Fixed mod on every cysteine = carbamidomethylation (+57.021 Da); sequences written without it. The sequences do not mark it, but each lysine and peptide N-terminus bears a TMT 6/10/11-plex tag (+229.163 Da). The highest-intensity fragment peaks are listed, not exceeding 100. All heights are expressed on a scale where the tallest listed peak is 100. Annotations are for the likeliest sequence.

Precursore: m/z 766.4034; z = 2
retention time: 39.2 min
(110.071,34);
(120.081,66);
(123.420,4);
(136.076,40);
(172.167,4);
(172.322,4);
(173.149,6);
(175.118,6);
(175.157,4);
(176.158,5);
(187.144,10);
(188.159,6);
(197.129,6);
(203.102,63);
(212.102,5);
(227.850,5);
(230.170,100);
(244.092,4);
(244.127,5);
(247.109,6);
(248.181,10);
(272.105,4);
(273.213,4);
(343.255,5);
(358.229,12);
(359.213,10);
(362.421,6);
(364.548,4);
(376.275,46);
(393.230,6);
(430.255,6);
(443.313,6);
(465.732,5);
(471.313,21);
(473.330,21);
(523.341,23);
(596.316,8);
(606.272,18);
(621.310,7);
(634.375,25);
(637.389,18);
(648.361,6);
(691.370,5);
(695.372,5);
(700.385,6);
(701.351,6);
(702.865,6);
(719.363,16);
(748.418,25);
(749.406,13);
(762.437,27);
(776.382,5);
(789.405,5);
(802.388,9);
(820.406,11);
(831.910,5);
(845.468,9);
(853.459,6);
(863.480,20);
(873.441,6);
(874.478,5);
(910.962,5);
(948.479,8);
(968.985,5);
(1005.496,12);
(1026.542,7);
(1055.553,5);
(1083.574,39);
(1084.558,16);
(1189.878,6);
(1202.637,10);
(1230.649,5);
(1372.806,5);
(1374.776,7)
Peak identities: {"120.081": "immonium F", "136.076": "immonium Y", "203.102": "y2", "230.170": "intact tag", "358.229": "b1", "443.313": "a2", "471.313": "b2", "634.375": "b3", "762.437": "b4", "845.468": "b5-18", "863.480": "b5", "1026.542": "b6", "1083.574": "b7", "1202.637": "a8", "1230.649": "b8"}
Sequence: QIYQTYGFVPS
Estimated probability: 99%
Next best: nothing close
Elemental formula: C70[13C]4H107N14[15N]O20
Precursor error: +0.1 ppm
Explained intensity: 46%
Bonds covered: 9 of 10
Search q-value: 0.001
Source protein: Heat shock 70 kDa protein 13 (HSPA13, P48723)
Protein positions: 270-280
Organism: Homo sapiens
Neutral mass: 1530.792 Da
Order taken from the database: P10-S11

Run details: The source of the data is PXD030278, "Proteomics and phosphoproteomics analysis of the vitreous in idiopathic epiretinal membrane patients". The sample was obtained from Homo sapiens. Experimental condition: material: vitreous humor. Proteolysis was carried out with trypsin. Instrument: Orbitrap Exploris 480 (fragmentation by HCD).